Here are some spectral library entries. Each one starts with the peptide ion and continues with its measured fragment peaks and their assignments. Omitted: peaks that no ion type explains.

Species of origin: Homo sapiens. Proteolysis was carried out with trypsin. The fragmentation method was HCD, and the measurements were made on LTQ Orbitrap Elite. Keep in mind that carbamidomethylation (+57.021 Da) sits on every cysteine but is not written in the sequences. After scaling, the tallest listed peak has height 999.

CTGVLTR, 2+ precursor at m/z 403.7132
mz 133.043 intens 288 = a1
mz 158.092 intens 39 = y1-NH3
mz 175.119 intens 215 = y1
mz 197.129 intens 19 = int(LT-H2O)
mz 215.140 intens 30 = int(LT)
mz 234.091 intens 250 = a2
mz 244.075 intens 18 = b2-H2O
mz 258.145 intens 24 = int(TGV)
mz 259.141 intens 80 = y2-NH3
mz 262.086 intens 79 = b2
mz 270.182 intens 20 = int(GVL)
mz 276.167 intens 113 = y2
mz 301.096 intens 65 = b3-H2O
mz 319.107 intens 63 = b3
mz 371.232 intens 21 = int(TGVL)
mz 372.226 intens 58 = y3-NH3
mz 389.251 intens 331 = y3
mz 394.710 intens 50 = prec-H2O^2
mz 488.318 intens 143 = y4
mz 528.310 intens 28 = y5-NH3
mz 545.340 intens 999 = y5
mz 628.382 intens 42 = y6-H2O
mz 646.388 intens 382 = y6
Estimated probability: 99%